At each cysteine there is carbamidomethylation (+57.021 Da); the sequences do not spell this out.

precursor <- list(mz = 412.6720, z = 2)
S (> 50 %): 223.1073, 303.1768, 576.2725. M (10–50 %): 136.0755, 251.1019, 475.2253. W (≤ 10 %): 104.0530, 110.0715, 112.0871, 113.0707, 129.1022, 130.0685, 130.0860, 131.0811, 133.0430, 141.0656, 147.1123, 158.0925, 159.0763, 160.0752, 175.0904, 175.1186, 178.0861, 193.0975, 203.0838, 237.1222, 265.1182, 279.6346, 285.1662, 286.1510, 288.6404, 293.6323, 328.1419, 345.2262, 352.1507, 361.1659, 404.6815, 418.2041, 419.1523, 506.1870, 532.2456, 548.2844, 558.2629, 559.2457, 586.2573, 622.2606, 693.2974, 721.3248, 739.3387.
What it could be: {"MASECAR": "90%"}
Elemental formula: C30H53N11O12S2; Precursor error: -2.7 ppm; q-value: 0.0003; Protein's organism: Arabidopsis thaliana; Neutral mass: 823.329 Da; Residues the ladder does not order: S3-A6
Annotation: 175.1186 (y1); 622.2606 (y5); 104.0530 (immonium M); 693.2974 (y6); 175.0904 (a2); 133.0430 (immonium C(cam)); 158.0925 (y1-NH3); 203.0838 (b2); 112.0871 (immonium R-NH3)

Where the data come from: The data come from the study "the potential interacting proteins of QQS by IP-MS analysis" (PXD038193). Source organism: Arabidopsis thaliana. Sample details: material: anthers; time: flower stage 12-15; genotype: QQS overexpression (35S:QQS-Flag); extract: anti-FLAG immunoprecipitation. Protease used: trypsin. Instrument: LTQ, HCD.